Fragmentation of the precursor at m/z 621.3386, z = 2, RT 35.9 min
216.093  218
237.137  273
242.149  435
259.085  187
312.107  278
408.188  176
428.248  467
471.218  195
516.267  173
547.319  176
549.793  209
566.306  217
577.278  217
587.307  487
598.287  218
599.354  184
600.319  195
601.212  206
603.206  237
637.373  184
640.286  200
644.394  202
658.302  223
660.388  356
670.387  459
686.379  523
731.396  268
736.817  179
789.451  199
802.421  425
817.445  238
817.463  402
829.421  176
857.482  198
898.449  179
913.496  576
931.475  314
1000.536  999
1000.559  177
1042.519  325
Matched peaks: 1000.536 y10, 913.496 y9, 686.379 y6, 587.307 y5, 242.149 b2, 637.373 b7-H2O
Candidate sequences: {"IQSGAVVDDLPK": 0.90}
Mods: none
Elemental formula: C54H92N14O19
Calculated mass: 1240.6663 Da
Explained intensity: 28%
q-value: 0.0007
Organism: Candidatus Lokiarchaeum
Measured neutral mass: 1240.663 Da
Residues the ladder does not order: I1-Q2, G4-V6, D8-K12

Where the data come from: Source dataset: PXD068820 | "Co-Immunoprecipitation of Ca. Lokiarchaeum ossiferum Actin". Sample: Candidatus Lokiarchaeum ossiferum. Experimental condition: material: formaldehyde-crosslinked cell lysate; treatment: anti-Lokiactin antibody pull-down; extract: immunoprecipitation, on-bead digest. The proteins were cleaved with trypsin. Data acquired on timsTOF HT.